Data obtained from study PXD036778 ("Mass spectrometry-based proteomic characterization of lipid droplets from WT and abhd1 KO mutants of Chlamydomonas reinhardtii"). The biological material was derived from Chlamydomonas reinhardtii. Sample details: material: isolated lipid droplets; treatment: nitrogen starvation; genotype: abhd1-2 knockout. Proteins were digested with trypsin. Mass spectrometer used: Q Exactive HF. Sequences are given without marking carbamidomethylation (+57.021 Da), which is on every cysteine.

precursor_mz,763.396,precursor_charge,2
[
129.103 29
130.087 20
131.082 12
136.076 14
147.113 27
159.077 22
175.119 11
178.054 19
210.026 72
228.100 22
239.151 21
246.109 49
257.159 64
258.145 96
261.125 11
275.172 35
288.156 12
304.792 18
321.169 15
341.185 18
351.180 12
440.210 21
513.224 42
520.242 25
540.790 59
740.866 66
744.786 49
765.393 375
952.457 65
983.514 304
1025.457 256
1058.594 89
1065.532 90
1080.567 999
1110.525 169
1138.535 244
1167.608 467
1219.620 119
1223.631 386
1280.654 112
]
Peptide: SASLSPPYAELIQK plus a sodium ion in place of a proton (+21.982 Da), site not determined
Confidence: 90%
Protein match: Betaine lipid synthase (BTA1, Q6DN05); Taxon: Chlamydomonas reinhardtii; Precursor neutral mass: 1524.777 Da
Assigned peaks: 129.103 y1-H2O | 130.087 y1-NH3 | 131.082 a2 | 136.076 immonium Y | 147.113 y1 | 159.077 b2 | 228.100 b3-H2O | 246.109 b3 | 258.145 y2-NH3 | 261.125 int PY | 275.172 y2 | 288.156 int SLS | 341.185 b4-H2O | 540.790 y9++ | 983.514 y8 | 1025.457 b10 | 1080.567 y9 | 1138.535 b11 | 1167.608 y10